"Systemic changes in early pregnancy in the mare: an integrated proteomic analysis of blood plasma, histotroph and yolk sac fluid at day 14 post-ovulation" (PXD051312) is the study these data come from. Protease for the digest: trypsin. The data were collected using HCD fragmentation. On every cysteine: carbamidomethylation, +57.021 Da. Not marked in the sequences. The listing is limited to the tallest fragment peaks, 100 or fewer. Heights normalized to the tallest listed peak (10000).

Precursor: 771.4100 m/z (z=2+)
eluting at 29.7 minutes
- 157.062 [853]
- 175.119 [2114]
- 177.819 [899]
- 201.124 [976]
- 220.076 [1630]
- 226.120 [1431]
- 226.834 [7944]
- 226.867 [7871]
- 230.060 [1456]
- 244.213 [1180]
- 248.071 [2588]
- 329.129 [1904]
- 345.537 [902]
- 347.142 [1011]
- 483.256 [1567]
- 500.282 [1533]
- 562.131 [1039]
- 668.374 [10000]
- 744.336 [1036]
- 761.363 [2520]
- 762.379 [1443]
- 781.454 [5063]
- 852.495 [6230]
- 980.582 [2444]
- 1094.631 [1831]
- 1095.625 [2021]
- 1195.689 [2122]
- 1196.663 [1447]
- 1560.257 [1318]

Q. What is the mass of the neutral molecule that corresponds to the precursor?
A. It comes to 1540.805 Da, via (m/z − 1.00728) × 2.

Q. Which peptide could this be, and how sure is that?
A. CSVTNKALPAPVER (prob. 0.99)

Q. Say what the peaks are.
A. y(1) at 175.119; y(4) at 500.282; y(6) at 668.374; y(7) at 781.454; y(8) at 852.495; y(9) at 980.582; y(10) at 1094.631; y(11) at 1195.689; b(2) at 248.071; b(3) at 347.142; b(7) at 761.363; y(4)-NH3 at 483.256; b(2)-H2O at 230.060; b(3)-H2O at 329.129; b(7)-NH3 at 744.336; a(2) at 220.076; int VT at 201.124; y(10) isotope at 1095.625